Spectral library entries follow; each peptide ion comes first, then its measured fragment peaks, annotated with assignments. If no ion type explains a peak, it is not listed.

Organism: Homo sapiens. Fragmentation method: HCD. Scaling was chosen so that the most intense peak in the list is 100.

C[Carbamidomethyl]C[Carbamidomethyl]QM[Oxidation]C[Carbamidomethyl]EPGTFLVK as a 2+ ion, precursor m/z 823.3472
-----
120.08; 27 (imm F)
129.10; 28 (y_1-H2O)
130.09; 30 (y_1-NH3)
147.11; 45 (y_1)
185.16; 7 (internal-LV-CO)
213.16; 8 (internal-LV)
246.18; 21 (y_2)
261.16; 3 (internal-FL)
290.08; 4 (internal-C[Carbamidomethyl]E)
308.07; 7 (internal-M[Oxidation]C[Carbamidomethyl])
321.07; 4 (b_2)
359.27; 18 (y_3)
403.20; 3 (internal-PGTF)
432.10; 55 (b_3-NH3)
437.12; 4 (internal-M[Oxidation]C[Carbamidomethyl]E)
506.33; 14 (y_4)
516.28; 13 (internal-PGTFL)
579.13; 57 (b_4-NH3)
596.16; 15 (b_4)
615.35; 14 (internal-PGTFLV)
654.31; 4 (y_11-H2O²⁺)
743.44; 4 (y_7-H2O)
761.45; 100 (y_7)
872.49; 8 (y_8-H2O)
890.50; 12 (y_8)
1050.52; 19 (y_9)
1133.56; 3 (y_10-CH4SO)
-----
ID confidence: 99%

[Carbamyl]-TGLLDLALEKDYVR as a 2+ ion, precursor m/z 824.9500
-----
136.08; 20 (imm Y)
143.12; 5 (internal-GL-CO)
145.06; 5 (b_1)
171.11; 8 (internal-GL)
175.12; 34 (y_1)
184.07; 41 (b_2-H2O)
201.12; 9 (internal-LD-CO)
202.08; 17 (b_2)
229.12; 5 (internal-LD)
274.19; 4 (y_2)
284.19; 4 (internal-GLL)
287.17; 55 (a_3)
300.15; 8 (internal-DLA)
315.17; 100 (b_3)
342.20; 11 (internal-LLD)
399.22; 18 (internal-GLLD)
428.25; 27 (b_4)
437.25; 38 (y_3)
543.27; 27 (b_5)
552.27; 17 (y_4)
553.81; 22 (y_9²⁺)
611.33; 16 (y_10²⁺)
656.36; 9 (b_6)
667.87; 18 (y_11²⁺)
680.37; 27 (y_5)
752.92; 10 (y_13²⁺)
791.40; 4 (y_6-H2O)
809.41; 38 (y_6)
816.43; 12 (prec-NH3²⁺)
922.50; 54 (y_7)
993.53; 86 (y_8)
1106.62; 41 (y_9)
1203.62; 4 (y_10-H2O)
1221.65; 79 (y_10)
1334.73; 36 (y_11)
-----
ID confidence: 99%

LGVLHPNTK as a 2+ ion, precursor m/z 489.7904
-----
110.07; 13 (imm H)
129.10; 16 (y_1-H2O)
130.09; 5 (y_1-NH3)
143.12; 7 (a_2)
147.11; 7 (y_1)
157.10; 3 (internal-GV)
171.11; 12 (b_2)
212.10; 8 (internal-PN)
223.16; 4 (internal-LH-CO)
230.15; 2 (y_2-H2O)
235.12; 5 (internal-HP)
242.19; 2 (a_3)
248.16; 12 (y_2)
251.15; 9 (internal-LH)
270.18; 17 (b_3)
298.66; 12 (y_5²⁺)
313.15; 9 (internal-PNT)
350.22; 5 (internal-VLH)
355.20; 8 (y_6²⁺)
362.20; 10 (y_3)
404.74; 3 (y_7²⁺)
407.24; 17 (internal-GVLH)
433.25; 16 (y_8²⁺)
441.25; 8 (y_4-H2O)
442.23; 6 (y_4-NH3)
450.21; 3 (internal-HPNT)
459.26; 100 (y_4)
492.33; 8 (a_5)
520.32; 8 (b_5)
578.31; 22 (y_5-H2O)
596.32; 25 (y_5)
691.39; 3 (y_6-H2O)
709.40; 18 (y_6)
731.42; 2 (b_7)
808.47; 7 (y_7)
847.48; 2 (y_8-H2O)
848.46; 2 (y_8-NH3)
865.49; 29 (y_8)
-----
ID confidence: 99%

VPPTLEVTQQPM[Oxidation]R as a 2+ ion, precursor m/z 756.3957
-----
169.13; 56 (a_2)
171.11; 3 (internal-PT-CO)
175.12; 22 (y_1)
181.10; 3 (internal-PT-H2O)
195.11; 4 (internal-PP)
197.13; 34 (b_2)
199.11; 3 (internal-PT)
215.14; 2 (internal-TL)
276.17; 4 (b_3-H2O)
294.18; 5 (b_3)
296.16; 4 (internal-PPT)
355.21; 4 (y_3-CH4SO)
419.21; 10 (y_3)
538.29; 5 (internal-PPTLE)
547.27; 8 (y_4)
626.34; 5 (y_11-CH4SO²⁺)
637.36; 5 (b_6)
658.34; 13 (y_11²⁺)
674.86; 78 (y_12-CH4SO²⁺)
698.36; 3 (y_12-NH3²⁺)
706.86; 100 (y_12²⁺)
712.37; 10 (y_6-CH4SO)
736.41; 3 (b_7)
776.37; 9 (y_6)
811.44; 5 (y_7-CH4SO)
875.44; 9 (y_7)
940.49; 13 (y_8-CH4SO)
1004.48; 12 (y_8)
1053.56; 5 (y_9-CH4SO)
1117.57; 4 (y_9)
1154.62; 5 (y_10-CH4SO)
1218.60; 3 (y_10)
1251.67; 50 (y_11-CH4SO)
1315.67; 48 (y_11)
-----
ID confidence: 99%

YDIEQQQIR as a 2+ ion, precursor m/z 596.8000
-----
136.08; 100 (imm Y)
175.12; 36 (y_1)
243.13; 10 (internal-IE)
251.10; 28 (a_2)
279.10; 52 (b_2)
288.20; 11 (y_2)
416.26; 14 (y_3)
544.32; 32 (y_4)
672.37; 58 (y_5)
801.42; 81 (y_6)
914.50; 34 (y_7)
1029.53; 11 (y_8)
-----
ID confidence: 99%